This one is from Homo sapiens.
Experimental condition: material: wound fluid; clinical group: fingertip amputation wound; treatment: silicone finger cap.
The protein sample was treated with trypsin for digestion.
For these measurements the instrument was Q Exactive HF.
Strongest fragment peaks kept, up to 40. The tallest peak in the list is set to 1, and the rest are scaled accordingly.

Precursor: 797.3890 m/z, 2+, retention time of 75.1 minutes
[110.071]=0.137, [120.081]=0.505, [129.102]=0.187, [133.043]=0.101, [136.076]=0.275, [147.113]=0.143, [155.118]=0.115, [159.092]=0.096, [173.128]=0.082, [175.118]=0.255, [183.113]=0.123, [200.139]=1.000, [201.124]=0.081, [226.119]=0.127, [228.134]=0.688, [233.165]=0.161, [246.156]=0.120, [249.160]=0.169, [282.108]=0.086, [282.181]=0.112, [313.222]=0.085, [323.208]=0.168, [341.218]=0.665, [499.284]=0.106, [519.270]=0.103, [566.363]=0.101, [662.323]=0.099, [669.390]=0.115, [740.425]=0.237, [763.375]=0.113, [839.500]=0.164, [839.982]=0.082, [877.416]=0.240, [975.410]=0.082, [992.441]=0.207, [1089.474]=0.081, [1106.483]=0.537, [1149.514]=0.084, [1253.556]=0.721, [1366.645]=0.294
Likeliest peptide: NLLFNDNTE(+14.02)C(+57.02)LAR
Confidence in the match: probable, 90%
Alternatives: none in contention
Molecular formula: C67H108N20O23S
Precursor mass error: +1.1 ppm
Cleavages seen: 10 of 12
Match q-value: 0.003
Protein: Lactotransferrin (LTF, P02788)
Species: Homo sapiens
Measured neutral mass: 1592.763 Da
Order not shown by the fragments: N1-L2, C10-L11
Explained peaks: 120.081 is F immonium, 133.043 is C(cam) immonium, 175.118 is y1, 200.139 is a2, 228.134 is b2, 246.156 is y2, 313.222 is a3, 323.208 is b3-H2O, 341.218 is b3, 519.270 is y4, 662.323 is y5, 763.375 is y6, 877.416 is y7, 975.410 is y8-NH3, 992.441 is y8, 1089.474 is y9-NH3, 1106.483 is y9, 1253.556 is y10, 1366.645 is y11